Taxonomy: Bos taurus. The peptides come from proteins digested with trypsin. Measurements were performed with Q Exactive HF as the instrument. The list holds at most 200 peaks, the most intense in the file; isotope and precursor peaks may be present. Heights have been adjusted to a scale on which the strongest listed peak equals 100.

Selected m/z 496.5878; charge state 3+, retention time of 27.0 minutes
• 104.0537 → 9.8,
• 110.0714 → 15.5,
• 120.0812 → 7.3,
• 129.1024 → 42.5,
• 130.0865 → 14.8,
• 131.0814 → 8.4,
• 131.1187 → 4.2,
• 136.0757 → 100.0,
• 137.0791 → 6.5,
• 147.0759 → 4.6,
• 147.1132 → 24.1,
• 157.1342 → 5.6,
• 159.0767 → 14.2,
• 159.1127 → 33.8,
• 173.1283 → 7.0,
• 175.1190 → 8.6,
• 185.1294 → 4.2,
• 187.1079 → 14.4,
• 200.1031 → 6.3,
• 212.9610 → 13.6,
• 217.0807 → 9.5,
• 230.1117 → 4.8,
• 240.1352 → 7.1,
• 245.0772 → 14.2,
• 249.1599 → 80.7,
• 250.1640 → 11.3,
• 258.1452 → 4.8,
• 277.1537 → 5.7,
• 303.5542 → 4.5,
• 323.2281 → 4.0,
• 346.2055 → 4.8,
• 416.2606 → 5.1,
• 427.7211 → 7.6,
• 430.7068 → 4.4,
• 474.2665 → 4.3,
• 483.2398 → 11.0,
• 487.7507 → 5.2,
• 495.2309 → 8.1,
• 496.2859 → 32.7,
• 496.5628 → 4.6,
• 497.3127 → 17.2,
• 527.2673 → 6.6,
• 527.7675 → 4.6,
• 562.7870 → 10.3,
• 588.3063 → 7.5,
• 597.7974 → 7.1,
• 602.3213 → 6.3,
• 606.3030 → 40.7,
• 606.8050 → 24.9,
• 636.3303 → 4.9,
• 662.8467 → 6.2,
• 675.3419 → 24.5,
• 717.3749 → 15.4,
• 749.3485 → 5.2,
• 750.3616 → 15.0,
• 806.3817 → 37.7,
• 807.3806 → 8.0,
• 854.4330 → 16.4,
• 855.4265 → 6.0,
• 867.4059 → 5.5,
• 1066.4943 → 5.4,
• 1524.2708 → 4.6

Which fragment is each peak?
136.0757 = imm Y, 249.1599 = a2, 129.1024 = y1-H2O, 606.3030 = y11 2+, 606.8050 = y11 2+ isotope, 147.1132 = y1, 854.4330 = y7, 110.0714 = imm H, 717.3749 = y6, 130.0865 = y1-NH3, 159.0767 = internal SA, 250.1640 = a2 isotope, 483.2398 = y8-NH3 2+, 562.7870 = y10 2+, 131.0814 = internal SA-CO, 427.7211 = y7 2+, 527.2673 = y9 2+, 137.0791 = imm Y isotope, 200.1031 = internal AQ, 662.8467 = y12 2+, 277.1537 = b2, 258.1452 = y2-NH3, 346.2055 = y3, 230.1117 = internal SAA, 527.7675 = y9 2+ isotope

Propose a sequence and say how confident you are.
YISAAQHLEEAQK [0.99]

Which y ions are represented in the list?
y1, y3, y6, y7, y9, y10, y11 and y12.